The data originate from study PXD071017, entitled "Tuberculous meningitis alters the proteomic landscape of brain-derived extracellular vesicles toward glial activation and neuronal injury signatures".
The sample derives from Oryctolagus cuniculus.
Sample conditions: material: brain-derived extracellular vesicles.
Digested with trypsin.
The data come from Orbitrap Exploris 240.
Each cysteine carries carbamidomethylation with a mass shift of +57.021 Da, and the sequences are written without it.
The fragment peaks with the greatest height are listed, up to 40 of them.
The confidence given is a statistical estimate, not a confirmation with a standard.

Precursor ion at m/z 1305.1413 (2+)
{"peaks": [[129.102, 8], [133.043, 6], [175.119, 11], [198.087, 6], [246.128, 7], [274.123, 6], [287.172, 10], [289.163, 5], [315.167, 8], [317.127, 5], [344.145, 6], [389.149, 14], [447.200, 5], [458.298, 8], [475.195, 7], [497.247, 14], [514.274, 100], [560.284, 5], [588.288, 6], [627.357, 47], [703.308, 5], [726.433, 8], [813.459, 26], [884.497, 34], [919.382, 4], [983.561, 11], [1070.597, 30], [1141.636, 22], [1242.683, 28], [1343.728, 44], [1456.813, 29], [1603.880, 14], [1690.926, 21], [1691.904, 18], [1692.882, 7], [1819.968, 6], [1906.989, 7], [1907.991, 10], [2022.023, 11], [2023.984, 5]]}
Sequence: ASGVCIDSESFLTTASVASVLPQNR - high, 99%
Mods: only the fixed ones; Formula: C110H181N31O40S; Theoretical neutral mass: 2608.2803 Da; Precursor mass error: -4.7 ppm; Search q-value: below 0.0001; Protein: Secernin 1 (SCRN1, A0A5F9CBZ6); Location: 262-286; Organism: Oryctolagus cuniculus; Stretches of unproven order: A1-V4, P22-Q23
Annotation:
- 514.27: y4
- 627.36: y5
- 1343.73: y13
- 884.50: y8
- 1070.60: y10
- 1456.81: y14
- 1242.68: y12
- 813.46: y7
- 1141.64: y11
- 1690.93: y16
- 389.15: int CID
- 1603.88: y15
- 497.25: y4-NH3
- 2022.02: y19
- 175.12: y1
- 983.56: y9
- 1907.99: y18 iso1
- 287.17: a4
- 726.43: y6
- 315.17: b4
- 475.20: b5
- 1906.99: y18
- 246.13: int CI-CO
- 1819.97: y17
- 198.09: b3-H2O
- 274.12: int CI
- 133.04: imm. C(cam)
- 588.29: b6
- 317.13: int GVC
- 560.28: a6
- 703.31: b7
- 447.20: a5
- 289.16: y2
- 919.38: b9